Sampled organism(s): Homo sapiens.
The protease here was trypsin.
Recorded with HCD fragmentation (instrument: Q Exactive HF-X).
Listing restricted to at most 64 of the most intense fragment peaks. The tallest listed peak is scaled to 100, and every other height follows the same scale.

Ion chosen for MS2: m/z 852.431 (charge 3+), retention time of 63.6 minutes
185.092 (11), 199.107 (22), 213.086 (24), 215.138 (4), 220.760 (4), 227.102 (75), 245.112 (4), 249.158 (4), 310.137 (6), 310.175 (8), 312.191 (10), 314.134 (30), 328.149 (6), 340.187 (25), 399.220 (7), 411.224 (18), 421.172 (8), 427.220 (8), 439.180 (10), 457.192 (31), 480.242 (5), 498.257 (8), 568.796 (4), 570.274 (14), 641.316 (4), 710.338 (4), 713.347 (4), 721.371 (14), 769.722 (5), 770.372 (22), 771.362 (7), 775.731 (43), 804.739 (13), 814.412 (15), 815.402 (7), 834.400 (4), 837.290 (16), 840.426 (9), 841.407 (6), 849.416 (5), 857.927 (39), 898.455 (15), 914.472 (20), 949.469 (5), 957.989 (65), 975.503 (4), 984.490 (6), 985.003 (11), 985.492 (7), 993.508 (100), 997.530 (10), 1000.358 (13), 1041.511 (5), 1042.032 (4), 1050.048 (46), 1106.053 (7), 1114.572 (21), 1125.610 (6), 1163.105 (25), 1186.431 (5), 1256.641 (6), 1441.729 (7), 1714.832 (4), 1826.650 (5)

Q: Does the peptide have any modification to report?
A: Yes, record acetylation on the N-terminus.

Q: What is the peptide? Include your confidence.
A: (+42.01)-TSPEIASLSWGQMKVKGSNTTYK
Reliability: almost certain, 99%
Alternatives: none close

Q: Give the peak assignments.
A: y18^2 993.508, internal PE 227.102, y17^2 957.989, y19^2 1050.048, y21^3 775.731, y15^2 857.927, b4 457.192, internal SPE 314.134, internal PEI 340.187, y21^2 1163.105, b2-H2O 213.086, internal PE-CO 199.107, y7 770.372, y20^2 1114.572, y16^2 914.472, y3 411.224, y14^2 814.412, y8 898.455, b5 570.274, y13^2 721.371, y22^3 804.739, internal SP 185.092, y18-NH3^2 985.003, y9 997.530, b4-H2O 439.180, internal SPEI 427.220, internal PEIAS 498.257, y2 310.175, y13 1441.729, y20-NH3^2 1106.053, b14-NH3^2 771.362, y18-H2O^2 984.490, y10 1125.610, b3-H2O 310.137, b3 328.149, y17-NH3^2 949.469, y15-NH3^2 849.416, y15 1714.832, b6 641.316, y6 713.347, b7-H2O 710.338